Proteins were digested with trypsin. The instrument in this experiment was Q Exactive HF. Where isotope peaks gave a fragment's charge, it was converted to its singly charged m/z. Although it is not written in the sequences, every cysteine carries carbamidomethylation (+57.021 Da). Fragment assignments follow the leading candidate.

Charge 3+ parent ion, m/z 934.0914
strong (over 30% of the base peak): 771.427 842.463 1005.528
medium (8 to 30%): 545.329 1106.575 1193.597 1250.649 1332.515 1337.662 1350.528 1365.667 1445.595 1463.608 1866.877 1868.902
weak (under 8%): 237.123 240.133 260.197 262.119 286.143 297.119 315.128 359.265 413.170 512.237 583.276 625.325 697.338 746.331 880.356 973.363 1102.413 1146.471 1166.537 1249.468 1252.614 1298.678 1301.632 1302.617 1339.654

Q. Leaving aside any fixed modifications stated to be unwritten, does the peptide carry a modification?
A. None.

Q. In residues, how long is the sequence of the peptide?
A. A total of 26 residues.

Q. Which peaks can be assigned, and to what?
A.
260.20: y2 +LK
359.27: y3 +V
545.33: y5 +GE
771.43: y7 +PE
842.46: y8 +A
1005.53: y9 +Y
1106.58: y10 +T
1193.60: y11 +S
1337.66: y13 +SG
973.36: b9
1102.41: b10 +E
1350.53: b12 +FT
1463.61: b13 +I
1332.52: b12-H2O
1445.60: b13-H2O
413.17: int. PEGE
512.24: int. PEGEV

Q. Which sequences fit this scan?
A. {"ADDSSCSLHEFTISGSTYAPEGEVLK": "near certain"}

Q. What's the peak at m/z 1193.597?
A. m/z: 1193.597 | Ion: y11 | Description: the last 11 residues (STYAPEGEVLK), charge 1+